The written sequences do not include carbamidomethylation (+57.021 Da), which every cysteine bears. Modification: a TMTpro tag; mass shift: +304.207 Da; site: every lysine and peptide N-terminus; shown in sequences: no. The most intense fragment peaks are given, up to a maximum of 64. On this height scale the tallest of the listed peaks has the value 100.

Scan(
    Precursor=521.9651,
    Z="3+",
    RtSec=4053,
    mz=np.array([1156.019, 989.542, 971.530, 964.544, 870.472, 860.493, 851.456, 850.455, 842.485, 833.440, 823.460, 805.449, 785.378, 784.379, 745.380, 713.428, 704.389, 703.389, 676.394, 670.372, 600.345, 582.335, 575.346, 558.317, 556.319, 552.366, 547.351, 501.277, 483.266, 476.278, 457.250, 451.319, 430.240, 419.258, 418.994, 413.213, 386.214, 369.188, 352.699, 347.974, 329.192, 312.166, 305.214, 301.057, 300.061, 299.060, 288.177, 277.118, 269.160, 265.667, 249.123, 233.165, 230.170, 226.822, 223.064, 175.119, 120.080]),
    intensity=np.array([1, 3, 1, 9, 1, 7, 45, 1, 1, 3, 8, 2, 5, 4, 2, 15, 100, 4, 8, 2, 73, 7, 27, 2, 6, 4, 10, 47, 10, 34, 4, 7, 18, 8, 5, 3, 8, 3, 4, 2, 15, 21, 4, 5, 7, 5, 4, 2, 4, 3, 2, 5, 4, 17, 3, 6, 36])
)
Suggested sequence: NGVEFIVATPGR [99%]
Formula: C64[13C]7H115N17[15N]2O20
Mass error: -0.4 ppm
Explained intensity: 81%
Cleavages seen: 10 of 11
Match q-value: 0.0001
Protein's organism: Bdellovibrio bacteriovorus
Observed mass: 1562.873 Da
Order taken from the database: P10-G11
Matched peaks: 175.119 = y1; 329.192 = y3; 430.240 = y4; 501.277 = y5; 600.345 = y6; 713.428 = y7; 860.493 = y8; 989.542 = y9; 419.258 = b1; 476.278 = b2; 575.346 = b3; 704.389 = b4; 851.456 = b5; 964.544 = b6; 312.166 = y3-NH3; 413.213 = y4-NH3; 483.266 = y5-H2O; 582.335 = y6-H2O; 842.485 = y8-H2O; 971.530 = y9-H2O; 558.317 = b3-NH3; 833.440 = b5-H2O; 547.351 = a3; 676.394 = a4; 823.460 = a5; 249.123 = internal EF-CO; 277.118 = internal EF; 120.080 = F immonium; 305.214 = cleaved tag

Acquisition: Species sampled: Bdellovibrio bacteriovorus HD100. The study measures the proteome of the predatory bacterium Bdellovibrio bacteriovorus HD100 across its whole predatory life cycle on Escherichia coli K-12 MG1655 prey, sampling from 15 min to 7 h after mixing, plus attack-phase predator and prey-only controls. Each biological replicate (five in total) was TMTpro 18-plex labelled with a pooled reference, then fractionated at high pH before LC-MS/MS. The sample: strain: HD100 and K-12 MG1655; material: cell pellet; genotype: wild type; medium: Ca/HEPES buffer. The protein sample was treated with trypsin for digestion. Analysis was carried out on Orbitrap Fusion Lumos.